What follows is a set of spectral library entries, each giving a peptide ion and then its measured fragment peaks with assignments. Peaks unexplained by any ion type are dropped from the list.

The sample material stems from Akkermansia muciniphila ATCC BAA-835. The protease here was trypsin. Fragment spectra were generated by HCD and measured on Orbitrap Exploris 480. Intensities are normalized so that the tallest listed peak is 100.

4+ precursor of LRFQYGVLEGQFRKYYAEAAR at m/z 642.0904
102.055;7 "E immonium"
120.081;16 "F immonium"
136.076;25 "Y immonium"
175.119;8 "y_1"
215.140;4 "internal LE-CO"
243.133;5 "internal LE"
317.191;6 "y_3"
374.694;3 "b_6-NH3++"
383.206;11 "b_6++"
432.742;5 "b_7++"
446.235;6 "y_4"
487.254;8 "y_12+++"
517.267;9 "y_5"
530.265;6 "y_13+++"
545.320;18 "b_4"
567.962;13 "y_14+++"
629.337;3 "b_15+++"
637.837;11 "y_10++"
680.336;7 "y_6"
701.864;8 "y_11++"
708.385;6 "b_5"
721.866;6 "y_12-NH3++"
730.376;74 "y_12++"
748.379;3 "b_6-NH3"
765.406;55 "b_6"
785.896;9 "y_13-H2O++"
786.390;14 "y_13-NH3++"
794.898;100 "y_13++"
836.479;17 "a_7"
842.929;6 "y_14-NH3++"
851.440;87 "y_14++"
861.972;4 "b_14++"
864.473;52 "b_7"
900.978;11 "y_15++"
929.486;16 "y_16++"
977.556;10 "b_8"
Match confidence: 0.99